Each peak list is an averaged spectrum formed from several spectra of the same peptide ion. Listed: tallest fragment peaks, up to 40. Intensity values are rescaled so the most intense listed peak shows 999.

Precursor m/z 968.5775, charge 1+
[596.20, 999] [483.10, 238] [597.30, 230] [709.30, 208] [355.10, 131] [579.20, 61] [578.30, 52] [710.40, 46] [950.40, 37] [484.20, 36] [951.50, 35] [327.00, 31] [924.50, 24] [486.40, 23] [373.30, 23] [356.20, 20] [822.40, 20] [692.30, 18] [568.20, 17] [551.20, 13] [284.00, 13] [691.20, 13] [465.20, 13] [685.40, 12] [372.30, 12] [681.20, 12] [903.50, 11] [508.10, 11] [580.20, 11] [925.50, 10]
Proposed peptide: Q[-17.0265]TAAQLILK
Conf.: 99%
PTMs: cyclisation to pyroglutamate on Q1 | Formula: C44H77N11O13 | Monoisotopic mass: 967.5702 Da | Cleavages seen: 5 of 8 | Organism: Rattus norvegicus | Order not fixed by the main ion series: Q1-A4
Fragment ions: 596.20 (b6) | 483.10 (b5) | 597.30 (b6 isotope) | 709.30 (b7) | 355.10 (b4) | 578.30 (b6-H2O) | 710.40 (b7 isotope) | 484.20 (b5 isotope) | 486.40 (y4) | 356.20 (b4 isotope) | 822.40 (b8)

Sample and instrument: The origin of the sample is Rattus norvegicus. Fragmentation by CID. Fragment tolerance: 0.5 m/z.